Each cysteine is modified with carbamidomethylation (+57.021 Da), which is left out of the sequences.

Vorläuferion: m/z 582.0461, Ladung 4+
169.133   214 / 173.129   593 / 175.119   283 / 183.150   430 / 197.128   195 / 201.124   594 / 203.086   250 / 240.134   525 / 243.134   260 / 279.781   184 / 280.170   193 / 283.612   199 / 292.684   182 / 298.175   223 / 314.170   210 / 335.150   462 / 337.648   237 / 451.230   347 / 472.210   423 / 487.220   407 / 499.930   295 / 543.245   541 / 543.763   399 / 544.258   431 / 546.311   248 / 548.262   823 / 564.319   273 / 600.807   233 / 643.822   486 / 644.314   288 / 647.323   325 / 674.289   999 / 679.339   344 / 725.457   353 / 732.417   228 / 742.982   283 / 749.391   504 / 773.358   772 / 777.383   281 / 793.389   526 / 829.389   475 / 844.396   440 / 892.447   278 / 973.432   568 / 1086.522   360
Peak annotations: 175.119 [y1]; 335.150 [y2]; 472.210 [y3]; 543.245 [y4]; 674.289 [y5]; 337.648 [y5^2+]; 773.358 [y6]; 844.396 [y7]; 973.432 [y8]; 487.220 [y8^2+]; 1086.522 [y9]; 543.763 [y9^2+]; 643.822 [y11^2+]; 829.389 [b7]; 240.134 [b2-H2O]; 169.133 [internal-PV-CO]; 173.129 [internal-LS-CO]; 197.128 [internal-PV]; 201.124 [internal-LS]; 203.086 [internal-MA]; 243.134 [internal-LE]; 298.175 [internal-PLS]; 314.170 [internal-LEA]
Proposed peptide: EKPVCTNPLSILEAVMAHCR
Posterior probability: 0.99
Other possibilities: none in contention
Monoisotopic mass: 2324.1439 Da; Precursor mass error: +4.9 ppm; Matched intensity: 58%; Cleavages seen: 11 of 19; From protein: Cortactin-binding protein 2 (Cttnbp2, B9EJA2); Protein positions: 99-118; Protein's organism: Mus musculus; Measured neutral mass: 2324.155 Da; Order not shown by the fragments: E1-N7, P8-L9, S10-I11

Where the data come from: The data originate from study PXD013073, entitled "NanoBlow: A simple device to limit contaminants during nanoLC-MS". The origin of the sample is Mus musculus. The protease used was trypsin. Fragment spectra were generated by HCD and measured on Q Exactive.